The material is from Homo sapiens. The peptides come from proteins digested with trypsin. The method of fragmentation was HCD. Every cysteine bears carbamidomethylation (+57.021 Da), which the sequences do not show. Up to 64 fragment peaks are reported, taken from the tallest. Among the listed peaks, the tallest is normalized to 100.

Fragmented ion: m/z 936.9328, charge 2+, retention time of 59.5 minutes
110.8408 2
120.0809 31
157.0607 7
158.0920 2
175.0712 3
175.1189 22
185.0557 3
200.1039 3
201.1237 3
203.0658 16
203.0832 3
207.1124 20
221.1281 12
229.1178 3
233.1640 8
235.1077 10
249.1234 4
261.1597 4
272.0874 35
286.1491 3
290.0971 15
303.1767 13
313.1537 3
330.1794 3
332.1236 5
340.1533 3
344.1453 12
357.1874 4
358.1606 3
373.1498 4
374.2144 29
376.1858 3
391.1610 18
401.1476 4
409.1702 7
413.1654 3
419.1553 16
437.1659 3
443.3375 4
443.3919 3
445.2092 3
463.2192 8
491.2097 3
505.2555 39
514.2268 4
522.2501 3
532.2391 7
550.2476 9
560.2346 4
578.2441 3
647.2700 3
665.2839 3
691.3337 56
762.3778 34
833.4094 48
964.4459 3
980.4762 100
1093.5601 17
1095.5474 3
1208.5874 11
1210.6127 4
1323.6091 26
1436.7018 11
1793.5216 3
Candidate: SDSFLDDIFAAWMAQR (prob. 0.99)
Modifications: none | Molecular formula: C84H121N21O26S | Monoisotopic mass: 1871.8512 Da | Precursor mass error: -0.1 ppm | Intensity explained: 86% | Bonds covered: 14 of 15 | Protein match: Deoxyribonuclease-2-beta (DNASE2B, Q8WZ79) | Species: Homo sapiens | Precursor neutral mass: 1871.851 Da
Peak annotations: 980.4762 y8; 691.3337 y5; 833.4094 y7; 505.2555 y4; 272.0874 b3-H2O; 762.3778 y6; 120.0809 imm(F); 374.2144 y3; 1323.6091 y11; 175.1189 y1; 207.1124 internal SF-CO; 1093.5601 y9; 203.0658 b2; 419.1553 b4-H2O; 290.0971 b3; 303.1767 y2; 344.1453 internal LDD; 1208.5874 y10; 1436.7018 y12; 235.1077 internal SF; 550.2476 b5; 233.1640 internal FL-CO; 463.2192 internal DSFL; 409.1702 a4; 532.2391 b5-H2O; 357.1874 y3-NH3; 261.1597 internal FL; 491.2097 internal FLDD; 201.1237 internal LD-CO; 229.1178 internal LD; 175.0712 a2; 286.1491 y2-NH3; 203.0832 internal MA; 185.0557 b2-H2O; 437.1659 b4; 665.2839 b6; 376.1858 internal FLD; 647.2700 b6-H2O; 200.1039 internal AQ; 158.0920 y1-NH3